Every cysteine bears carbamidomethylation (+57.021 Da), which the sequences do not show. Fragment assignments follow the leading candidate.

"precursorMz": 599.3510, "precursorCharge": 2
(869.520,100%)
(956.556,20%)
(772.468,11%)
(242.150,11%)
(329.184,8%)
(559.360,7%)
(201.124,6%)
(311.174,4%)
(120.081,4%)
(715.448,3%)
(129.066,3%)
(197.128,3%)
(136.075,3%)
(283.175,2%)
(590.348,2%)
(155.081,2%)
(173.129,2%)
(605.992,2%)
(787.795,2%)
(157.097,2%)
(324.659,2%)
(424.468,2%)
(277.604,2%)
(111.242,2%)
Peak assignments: {"559.360": "y5", "715.448": "y7 +GV", "772.468": "y8 +G", "869.520": "y9 +P", "956.556": "y10 +S", "129.066": "b2 +GA", "242.150": "b3 +L", "329.184": "b4 +S", "311.174": "b4-H2O", "590.348": "p-H2O 2+", "155.081": "int(PG)", "157.097": "int(GV)", "173.129": "int(LS-CO)", "201.124": "int(LS)"}
Call: GALSPGGVASLLR
Probability correct: 0.99
Mods: none | Molecular formula: C52H92N16O16 | Monoisotopic mass: 1196.6877 Da | Neutral mass: 1196.687 Da | Termini: one end was not made by the enzyme | Order not fixed by the main ion series: G1-A2, G7-V8, A9-R13

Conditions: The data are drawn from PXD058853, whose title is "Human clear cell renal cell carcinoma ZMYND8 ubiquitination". The sample comes from Homo sapiens. Experimental condition: strain: HEK293T; material: cell lysate immunoprecipitate; genotype: overexpression of tagged ZMYND8, ubiquitin and SPOP. Protein digestion was performed with trypsin. The instrument was LTQ Orbitrap Elite. Peaks come from MaxQuant's processed lists, in which most multiply charged fragments are given as 1+.